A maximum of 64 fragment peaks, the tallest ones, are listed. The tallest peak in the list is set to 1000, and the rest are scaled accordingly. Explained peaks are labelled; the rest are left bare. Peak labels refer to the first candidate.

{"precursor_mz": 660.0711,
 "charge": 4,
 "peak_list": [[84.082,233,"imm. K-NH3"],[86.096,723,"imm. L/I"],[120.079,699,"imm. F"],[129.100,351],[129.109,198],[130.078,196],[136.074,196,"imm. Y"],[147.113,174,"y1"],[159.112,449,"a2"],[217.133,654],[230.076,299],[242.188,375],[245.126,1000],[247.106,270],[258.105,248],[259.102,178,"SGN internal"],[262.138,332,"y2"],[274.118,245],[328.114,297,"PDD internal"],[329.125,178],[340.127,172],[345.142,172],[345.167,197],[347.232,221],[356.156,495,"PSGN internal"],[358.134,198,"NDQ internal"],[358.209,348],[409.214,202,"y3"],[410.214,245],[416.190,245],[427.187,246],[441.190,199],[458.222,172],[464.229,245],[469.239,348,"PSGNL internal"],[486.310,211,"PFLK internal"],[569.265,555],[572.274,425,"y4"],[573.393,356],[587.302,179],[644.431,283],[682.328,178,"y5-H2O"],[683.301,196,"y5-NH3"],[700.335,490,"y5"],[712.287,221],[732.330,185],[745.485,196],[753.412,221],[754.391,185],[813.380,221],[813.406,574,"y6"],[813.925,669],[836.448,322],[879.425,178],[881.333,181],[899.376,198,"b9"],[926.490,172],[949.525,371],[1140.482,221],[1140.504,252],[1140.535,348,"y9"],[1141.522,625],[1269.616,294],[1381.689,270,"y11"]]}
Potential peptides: {"SVNDQPSGNLPFLKPDDIQYFDK": "90%"}
Calculated mass: 2636.2758 Da
Share of listed intensity explained: 37%
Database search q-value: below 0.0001
Measured neutral mass: 2636.255 Da

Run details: organism=Homo sapiens. Sample details: material: induced pluripotent stem cells; strain: 32R1-P32. Peptides were produced with trypsin as the protease. Run on TripleTOF 5600.